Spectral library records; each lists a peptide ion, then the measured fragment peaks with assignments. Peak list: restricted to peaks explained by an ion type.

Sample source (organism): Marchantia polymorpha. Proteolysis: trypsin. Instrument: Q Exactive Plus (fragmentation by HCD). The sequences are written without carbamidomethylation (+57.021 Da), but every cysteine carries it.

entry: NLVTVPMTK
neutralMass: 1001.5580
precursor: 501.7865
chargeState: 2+
mass_to_charge: [104.053,129.102,130.086,147.112,173.128,183.112,185.164,200.139,201.105,201.122,211.107,213.158,228.134,229.100,230.150,233.094,248.159,309.190,327.202,330.146,379.199,428.248,476.252,575.322,676.367,757.418,775.435]
I: [107,144,79,114,45,205,67,999,30,72,41,22,354,64,42,29,123,21,124,97,20,22,867,82,307,30,391]
annotation: ["imm M","y1-H2O","y1-NH3","y1","internal VT-CO","internal VT-H2O","internal LV-CO","a2","internal PM-CO","internal VT","b2-NH3","internal LV","b2","internal PM","y2-H2O","internal MT","y2","b3-H2O","b3","internal PMT","y3","b4","y4","y5","y6","y7-H2O","y7"]
Confidence in the match: near certain

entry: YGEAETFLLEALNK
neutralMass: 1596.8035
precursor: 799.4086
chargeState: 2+
mass_to_charge: [102.055,120.080,129.102,130.086,136.075,147.112,159.076,173.091,183.076,187.070,193.096,199.180,201.086,221.091,227.175,228.134,244.128,258.107,261.155,302.134,314.172,322.137,350.133,362.206,374.239,387.149,393.177,421.169,427.253,445.275,522.218,532.203,550.213,574.317,633.246,687.400,780.310,790.401,893.403,947.555,1048.598,1159.633,1177.643,1230.663,1248.679,1377.714,1434.737]
I: [175,76,196,64,999,99,36,61,43,178,135,38,291,735,40,38,71,341,357,38,61,87,596,47,219,92,41,270,59,408,74,73,106,419,72,433,51,74,36,431,621,64,374,46,357,79,158]
annotation: ["imm E","imm F","y1-H2O","y1-NH3","imm Y","y1","internal GE-CO","internal EA-CO","internal EA-H2O","internal GE","a2","internal LL-CO","internal EA","b2","internal LL","internal LN","y2-NH3","internal GEA","y2","internal AET","internal LEA","a3","b3","internal TFL","y3","internal GEAE","a4","b4","internal LLEA","y4","a5","b5-H2O","b5","y5","b6-H2O","y6","b7-H2O","parent-H2O++","b8-H2O","y8","y9","y10-H2O","y10","y11-H2O","y11","y12","y13"]
Confidence in the match: near certain